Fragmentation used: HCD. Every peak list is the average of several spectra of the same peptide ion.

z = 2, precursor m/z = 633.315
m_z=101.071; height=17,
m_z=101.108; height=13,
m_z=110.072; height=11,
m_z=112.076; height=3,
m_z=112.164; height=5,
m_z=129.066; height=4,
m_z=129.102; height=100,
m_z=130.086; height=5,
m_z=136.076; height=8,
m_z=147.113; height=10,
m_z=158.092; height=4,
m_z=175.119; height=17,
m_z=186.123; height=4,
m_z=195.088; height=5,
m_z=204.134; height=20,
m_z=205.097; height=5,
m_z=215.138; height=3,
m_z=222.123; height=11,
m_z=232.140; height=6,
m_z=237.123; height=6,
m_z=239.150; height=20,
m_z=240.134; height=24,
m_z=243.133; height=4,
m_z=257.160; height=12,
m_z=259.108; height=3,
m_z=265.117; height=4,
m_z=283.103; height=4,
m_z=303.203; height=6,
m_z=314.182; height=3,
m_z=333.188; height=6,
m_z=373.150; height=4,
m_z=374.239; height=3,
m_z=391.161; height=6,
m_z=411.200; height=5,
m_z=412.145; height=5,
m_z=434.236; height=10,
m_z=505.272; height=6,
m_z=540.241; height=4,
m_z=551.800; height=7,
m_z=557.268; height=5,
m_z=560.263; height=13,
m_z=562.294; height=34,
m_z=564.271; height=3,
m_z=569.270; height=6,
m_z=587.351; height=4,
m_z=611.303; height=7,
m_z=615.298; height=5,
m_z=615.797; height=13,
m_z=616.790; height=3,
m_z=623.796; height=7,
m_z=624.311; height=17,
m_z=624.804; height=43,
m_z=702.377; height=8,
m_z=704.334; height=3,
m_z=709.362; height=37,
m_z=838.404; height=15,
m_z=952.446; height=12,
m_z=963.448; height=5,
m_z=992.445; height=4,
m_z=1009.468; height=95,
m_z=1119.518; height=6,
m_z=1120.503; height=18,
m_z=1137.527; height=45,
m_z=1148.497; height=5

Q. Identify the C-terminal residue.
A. Arginine, symbol R.

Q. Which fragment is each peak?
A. 175.119 = y1, 232.140 = y2, 333.188 = y3, 434.236 = y4, 505.272 = y5, 562.294 = y6, 709.362 = y7, 838.404 = y8, 952.446 = y9, 1009.468 = y10, 1137.527 = y11, 569.270 = y11^2+, 257.160 = b2, 314.182 = b3, 557.268 = b5, 704.334 = b6, 158.092 = y1-NH3, 992.445 = y10-NH3, 1119.518 = y11-H2O, 1120.503 = y11-NH3, 560.263 = y11-H2O^2+, 239.150 = b2-H2O, 240.134 = b2-NH3, 411.200 = b4-NH3, 540.241 = b5-NH3, 101.108 = a1, 624.311 = parent-H2O^2+, 624.804 = parent-NH3^2+, 129.066 = int(GA), 205.097 = int(FG), 373.150 = int(NEF-H2O), 391.161 = int(NEF), 101.071 = imm(Q)

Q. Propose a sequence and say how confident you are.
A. KQGNEFGATTGR (0.99)

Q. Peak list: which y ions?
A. y1, y2, y3, y4, y5, y6, y7, y8, y9, y10 and y11.

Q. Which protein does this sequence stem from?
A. Adenylosuccinate synthetase (purA, P0A7D4), residues 293 to 304.

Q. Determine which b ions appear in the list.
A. b2, b3, b5 and b6.